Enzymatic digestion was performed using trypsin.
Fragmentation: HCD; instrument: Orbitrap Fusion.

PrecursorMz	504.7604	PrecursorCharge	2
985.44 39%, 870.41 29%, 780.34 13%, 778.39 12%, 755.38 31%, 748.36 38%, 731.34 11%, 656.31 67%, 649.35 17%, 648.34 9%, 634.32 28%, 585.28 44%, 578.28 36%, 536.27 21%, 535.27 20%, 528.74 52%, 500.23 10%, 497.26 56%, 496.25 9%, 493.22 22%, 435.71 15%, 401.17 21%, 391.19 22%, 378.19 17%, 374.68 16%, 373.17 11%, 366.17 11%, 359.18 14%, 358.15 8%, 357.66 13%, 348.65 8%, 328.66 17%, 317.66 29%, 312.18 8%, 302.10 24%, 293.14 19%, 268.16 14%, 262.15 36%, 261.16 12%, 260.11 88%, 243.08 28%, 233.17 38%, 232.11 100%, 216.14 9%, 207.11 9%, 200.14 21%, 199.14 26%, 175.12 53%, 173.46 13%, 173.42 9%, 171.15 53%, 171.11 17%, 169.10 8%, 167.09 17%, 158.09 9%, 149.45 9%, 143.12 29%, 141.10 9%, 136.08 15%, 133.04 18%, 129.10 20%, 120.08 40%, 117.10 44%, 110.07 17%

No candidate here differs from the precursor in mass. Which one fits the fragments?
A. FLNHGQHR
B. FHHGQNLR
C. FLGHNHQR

It's A: FLNHGQHR. Matches (b and y ions) = 8 for A, 1 for B and 4 for C.

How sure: almost certain
Fragment ions: 110.07 = Imm-H, 120.08 = Imm-F, 158.09 = y1-NH3, 175.12 = y1, 233.17 = a2, 261.16 = b2, 312.18 = y2, 317.66 = y5 2+, 366.17 = y6-NH3 2+, 374.68 = y6 2+, 496.25 = p-NH3 2+, 497.26 = y4, 634.32 = y5, 731.34 = y6-NH3, 748.36 = y6